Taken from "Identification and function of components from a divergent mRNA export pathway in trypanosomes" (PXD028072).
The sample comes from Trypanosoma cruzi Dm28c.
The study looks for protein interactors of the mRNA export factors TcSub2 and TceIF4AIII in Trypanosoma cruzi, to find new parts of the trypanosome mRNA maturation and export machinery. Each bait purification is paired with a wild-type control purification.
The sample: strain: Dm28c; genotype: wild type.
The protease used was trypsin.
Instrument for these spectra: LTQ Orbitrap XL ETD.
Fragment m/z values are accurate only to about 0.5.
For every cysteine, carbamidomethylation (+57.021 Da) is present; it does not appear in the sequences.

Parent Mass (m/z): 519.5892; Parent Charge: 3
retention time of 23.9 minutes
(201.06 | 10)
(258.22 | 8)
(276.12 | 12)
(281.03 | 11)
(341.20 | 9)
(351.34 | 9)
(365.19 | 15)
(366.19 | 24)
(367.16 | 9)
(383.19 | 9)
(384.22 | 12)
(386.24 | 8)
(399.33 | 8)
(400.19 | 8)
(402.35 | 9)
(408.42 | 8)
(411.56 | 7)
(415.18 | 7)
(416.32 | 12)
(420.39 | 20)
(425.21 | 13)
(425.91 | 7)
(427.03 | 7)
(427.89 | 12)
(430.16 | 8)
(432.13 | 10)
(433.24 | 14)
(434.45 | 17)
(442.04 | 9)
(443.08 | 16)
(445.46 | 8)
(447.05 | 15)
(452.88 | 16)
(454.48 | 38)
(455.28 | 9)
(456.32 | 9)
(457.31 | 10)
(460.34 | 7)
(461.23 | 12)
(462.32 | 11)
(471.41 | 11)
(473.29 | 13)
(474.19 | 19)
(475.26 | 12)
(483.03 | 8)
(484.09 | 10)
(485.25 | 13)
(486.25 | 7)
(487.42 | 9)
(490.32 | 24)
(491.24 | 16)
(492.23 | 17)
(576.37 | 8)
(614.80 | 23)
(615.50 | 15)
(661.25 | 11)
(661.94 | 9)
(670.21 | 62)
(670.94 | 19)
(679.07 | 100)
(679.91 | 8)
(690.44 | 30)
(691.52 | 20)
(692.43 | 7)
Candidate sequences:
* AEQTNHSVSIVDEK	almost certain
Mods: none; Molecular formula: C64H105N19O26; Calculated mass: 1555.7478 Da; Precursor error: -1.3 ppm; Share of listed intensity explained: 24%; Bonds covered: 6 of 13; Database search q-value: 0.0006; Neutral mass: 1555.746 Da
Interpreted peaks: 201.06 (b2), 276.12 (y2), 430.16 (b4), 434.45 (b8++), 490.32 (y4), 614.80 (y11++), 679.07 (y12++), 690.44 (y6)